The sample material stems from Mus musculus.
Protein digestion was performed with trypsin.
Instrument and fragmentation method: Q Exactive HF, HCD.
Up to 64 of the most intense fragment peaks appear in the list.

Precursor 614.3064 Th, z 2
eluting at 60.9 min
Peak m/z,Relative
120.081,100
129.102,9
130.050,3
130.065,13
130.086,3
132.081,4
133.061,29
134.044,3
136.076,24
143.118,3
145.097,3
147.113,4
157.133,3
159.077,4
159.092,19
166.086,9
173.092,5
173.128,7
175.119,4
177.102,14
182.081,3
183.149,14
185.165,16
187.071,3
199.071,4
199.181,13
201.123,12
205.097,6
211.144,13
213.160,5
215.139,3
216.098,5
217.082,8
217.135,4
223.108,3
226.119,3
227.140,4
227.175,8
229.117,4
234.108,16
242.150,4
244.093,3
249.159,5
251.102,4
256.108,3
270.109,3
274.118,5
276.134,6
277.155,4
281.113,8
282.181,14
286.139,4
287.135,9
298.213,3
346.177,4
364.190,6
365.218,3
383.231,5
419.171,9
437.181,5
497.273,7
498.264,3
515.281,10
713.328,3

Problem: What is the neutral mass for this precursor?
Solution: First m/z − 1.00728, then × 2: 1226.598 Da.

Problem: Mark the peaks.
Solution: y1 133.061, y2 234.108, y5 515.281, b2 274.118, b3 437.181, b5 713.328, y2-18 216.098, y2-17 217.082, y3-18 287.135, y5-18 497.273, b2-18 256.108, b3-18 419.171, int. PLA 282.181, int. PLAT 383.231, immonium Y 136.076, immonium W 159.092

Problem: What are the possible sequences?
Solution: {"WSYLYPLATN": "99%"}

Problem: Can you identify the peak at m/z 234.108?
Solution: Peak at m/z 234.108, assigned y2: the last 2 residues (TN), charge 1+.

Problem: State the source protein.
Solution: Sushi domain-containing protein 2 (Susd2, Q9DBX3), residues 211 to 220.